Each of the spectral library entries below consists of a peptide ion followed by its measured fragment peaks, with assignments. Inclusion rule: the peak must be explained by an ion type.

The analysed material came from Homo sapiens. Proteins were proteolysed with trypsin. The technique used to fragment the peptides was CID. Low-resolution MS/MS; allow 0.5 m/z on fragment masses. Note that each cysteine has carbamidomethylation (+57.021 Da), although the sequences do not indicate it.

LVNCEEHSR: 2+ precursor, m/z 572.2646
[
[185.18, 15%] (a2)
[213.21, 11%] (b2)
[262.16, 47%] (y2)
[399.25, 22%] (y3)
[466.19, 100%] (y7^2+)
[528.28, 26%] (y4)
[563.55, 84%] (prec-H2O^2+)
[657.33, 16%] (y5)
[658.31, 9%] (y5 isotope)
[817.38, 22%] (y6)
[882.40, 12%] (b7)
[931.41, 60%] (y7)
[932.44, 43%] (y7 isotope)
]
Reliability: confident